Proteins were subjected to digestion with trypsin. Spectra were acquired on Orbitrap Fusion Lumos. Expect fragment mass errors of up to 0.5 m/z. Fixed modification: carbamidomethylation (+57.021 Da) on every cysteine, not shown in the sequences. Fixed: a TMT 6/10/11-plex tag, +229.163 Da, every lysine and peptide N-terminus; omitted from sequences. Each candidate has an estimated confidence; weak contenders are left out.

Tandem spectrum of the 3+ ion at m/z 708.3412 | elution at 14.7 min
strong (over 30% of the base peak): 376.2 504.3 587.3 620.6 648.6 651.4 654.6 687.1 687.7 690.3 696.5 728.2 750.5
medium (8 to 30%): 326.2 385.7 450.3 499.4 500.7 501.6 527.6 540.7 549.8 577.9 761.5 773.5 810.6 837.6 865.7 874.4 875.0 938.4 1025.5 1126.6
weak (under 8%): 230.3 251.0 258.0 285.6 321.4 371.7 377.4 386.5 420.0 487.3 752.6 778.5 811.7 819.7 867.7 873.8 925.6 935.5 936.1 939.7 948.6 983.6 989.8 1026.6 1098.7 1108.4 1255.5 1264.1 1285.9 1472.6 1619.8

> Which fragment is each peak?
[(376.2, "y1 +K"), (504.3, "y2 +Q"), (651.4, "y3 +M[Oxidation]"), (326.2, "y3(2+)"), (750.5, "y4 +V"), (837.6, "y5 +S"), (938.4, "y6 +T"), (1025.5, "y7 +S"), (1126.6, "y8 +T"), (499.4, "b6(2+)"), (1098.7, "b7 +T"), (549.8, "b7(2+)"), (687.1, "b10(2+) +STS"), (1472.6, "b11 +V"), (1619.8, "b12 +M[Oxidation]"), (810.6, "b12(2+)"), (874.4, "b13(2+) +Q"), (487.3, "y2-NH3"), (321.4, "b4-H3PO4(2+)"), (385.7, "b5-H3PO4(2+)"), (450.3, "b6-H3PO4(2+)"), (500.7, "b7-H3PO4(2+)"), (540.7, "b7-H2O(2+)"), (761.5, "b12-H3PO4(2+)"), (865.7, "b13-H2O(2+) or b13-NH3(2+)"), (1026.6, "y7 13C")]

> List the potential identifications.
  RDAS[Phospho]EETSTSVM[Oxidation]QK 0.99